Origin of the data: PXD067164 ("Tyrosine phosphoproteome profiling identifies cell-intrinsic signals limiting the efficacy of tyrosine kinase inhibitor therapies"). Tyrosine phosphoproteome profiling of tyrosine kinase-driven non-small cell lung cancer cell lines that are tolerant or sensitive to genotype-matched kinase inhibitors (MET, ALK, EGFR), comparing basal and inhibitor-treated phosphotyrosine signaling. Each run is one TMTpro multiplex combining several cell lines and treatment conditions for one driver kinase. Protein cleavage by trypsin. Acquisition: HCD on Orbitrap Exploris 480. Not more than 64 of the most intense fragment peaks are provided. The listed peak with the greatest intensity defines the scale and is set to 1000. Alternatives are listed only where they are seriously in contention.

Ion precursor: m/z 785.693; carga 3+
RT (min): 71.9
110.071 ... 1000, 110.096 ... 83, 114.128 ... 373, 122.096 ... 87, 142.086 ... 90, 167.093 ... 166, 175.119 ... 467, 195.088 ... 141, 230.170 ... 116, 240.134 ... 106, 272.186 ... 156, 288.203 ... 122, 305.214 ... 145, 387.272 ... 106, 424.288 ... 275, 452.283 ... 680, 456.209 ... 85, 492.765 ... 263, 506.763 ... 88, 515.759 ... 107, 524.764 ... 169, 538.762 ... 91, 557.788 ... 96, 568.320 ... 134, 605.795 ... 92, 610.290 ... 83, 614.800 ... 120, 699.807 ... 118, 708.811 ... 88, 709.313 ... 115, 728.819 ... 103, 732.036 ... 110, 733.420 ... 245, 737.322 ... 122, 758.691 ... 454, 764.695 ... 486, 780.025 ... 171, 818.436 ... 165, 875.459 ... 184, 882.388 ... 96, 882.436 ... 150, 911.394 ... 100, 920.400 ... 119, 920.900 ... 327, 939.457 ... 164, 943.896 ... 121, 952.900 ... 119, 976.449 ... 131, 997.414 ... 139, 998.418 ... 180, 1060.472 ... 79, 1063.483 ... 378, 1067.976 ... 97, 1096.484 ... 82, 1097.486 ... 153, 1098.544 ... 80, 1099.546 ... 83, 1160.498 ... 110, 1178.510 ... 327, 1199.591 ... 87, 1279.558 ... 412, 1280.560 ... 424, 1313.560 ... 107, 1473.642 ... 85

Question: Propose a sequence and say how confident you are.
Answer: (tmtpro)-FPM(ox)ADGHTDSY(ph)STSAVLR
P(correct): 99%

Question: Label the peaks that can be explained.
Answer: 110.071 (immonium H), 167.093 (internal GH-CO), 175.119 (y1), 195.088 (internal GH), 288.203 (y2), 305.214 (tag ion), 387.272 (y3), 424.288 (a1), 452.283 (b1), 538.762 (b7 2+), 699.807 (y12-H2O 2+), 708.811 (y12 2+), 709.313 (y12 2+ iso1), 733.420 (y7), 737.322 (y13 2+), 780.025 (parent-NH3 3+), 818.436 (b5-CH4SO), 875.459 (b6-CH4SO), 882.436 (b5), 939.457 (b6), 976.449 (y8), 1063.483 (y9), 1160.498 (y10-H2O), 1178.510 (y10), 1279.558 (y11), 1280.560 (y11 iso1), 1473.642 (y13)